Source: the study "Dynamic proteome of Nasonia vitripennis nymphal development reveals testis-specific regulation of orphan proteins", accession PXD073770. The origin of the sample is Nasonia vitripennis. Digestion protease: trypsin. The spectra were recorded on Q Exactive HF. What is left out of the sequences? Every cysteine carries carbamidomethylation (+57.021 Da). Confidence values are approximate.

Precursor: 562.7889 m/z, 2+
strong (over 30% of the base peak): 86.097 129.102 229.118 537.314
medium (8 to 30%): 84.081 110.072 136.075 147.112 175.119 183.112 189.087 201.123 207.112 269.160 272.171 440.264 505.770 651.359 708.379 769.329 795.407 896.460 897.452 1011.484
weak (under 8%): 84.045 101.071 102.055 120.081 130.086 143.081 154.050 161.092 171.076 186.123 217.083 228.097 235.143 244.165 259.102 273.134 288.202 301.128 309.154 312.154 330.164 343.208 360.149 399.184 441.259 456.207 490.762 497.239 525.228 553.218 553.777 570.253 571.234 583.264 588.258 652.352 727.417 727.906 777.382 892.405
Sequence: LDTSGNPPAPR [99%]
Modifications: none
Monoisotopic mass: 1123.5622 Da
Error: +0.9 ppm
Explained intensity: 64%
Backbone bonds with an ion: 10 of 10
Observed mass: 1123.563 Da
Residues the ladder does not order: none
Identified fragments:
immonium L/I: 86.097
TS-CO internal: 161.092
TS-H2O internal: 171.076
y1: 175.119
TS internal: 189.087
a2: 201.123
DT internal: 217.083
b2: 229.118
SGN internal: 259.102
y5 2+: 269.160
y2: 272.171
NPP internal: 309.154
b3-H2O: 312.154
b3: 330.164
y3: 343.208
TSGN internal: 360.149
b4-H2O: 399.184
y4: 440.264
b5-H2O: 456.207
y10-H2O 2+: 497.239
y5: 537.314
parent-H2O 2+: 553.777
b6-H2O: 570.253
b6-NH3: 571.234
b6: 588.258
y6: 651.359
y7: 708.379
y8: 795.407
y9: 896.460
y10: 1011.484